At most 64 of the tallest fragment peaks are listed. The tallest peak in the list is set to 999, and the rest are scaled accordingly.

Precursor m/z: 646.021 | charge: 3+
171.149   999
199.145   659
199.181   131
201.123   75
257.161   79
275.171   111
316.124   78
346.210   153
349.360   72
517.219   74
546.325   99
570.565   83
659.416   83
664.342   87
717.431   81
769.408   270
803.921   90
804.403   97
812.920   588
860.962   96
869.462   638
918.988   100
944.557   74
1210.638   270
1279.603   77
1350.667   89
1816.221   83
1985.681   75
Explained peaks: y_2 +QK at 275.171, y_3 +A at 346.210, y_5 +SL at 546.325, y_6 +L at 659.416, y_11 at 1210.638, y_15(2+) at 769.408, y_16(2+) +S at 812.920, y_17(2+) +I at 869.462, y_18(2+) +V at 918.988, b_2 +VV at 199.145, y_2-18 at 257.161, y_16-18(2+) at 803.921, y_16-17(2+) at 804.403, y_17-17(2+) at 860.962, a_2 at 171.149, int(IS) at 201.123, int(SGGN) at 316.124
Sequences that fit:
1. VVISGGNVGHDELLSLAQK | 99%
Modifications: none
Explained intensity: 83%
Bonds covered: 9 of 18
Organism: Hypsibius exemplaris
Precursor neutral mass: 1935.041 Da

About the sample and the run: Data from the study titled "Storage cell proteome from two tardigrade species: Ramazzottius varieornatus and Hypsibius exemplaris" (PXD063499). Organisms in this study: Ramazzottius varieornatus and Hypsibius exemplaris. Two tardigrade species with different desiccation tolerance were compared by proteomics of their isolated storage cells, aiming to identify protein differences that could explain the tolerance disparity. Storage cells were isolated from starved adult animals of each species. Sample conditions: material: storage cells; treatment: starved 48 h. The protease used was trypsin. Fragmentation was carried out by HCD, with Orbitrap Exploris 480 as the instrument.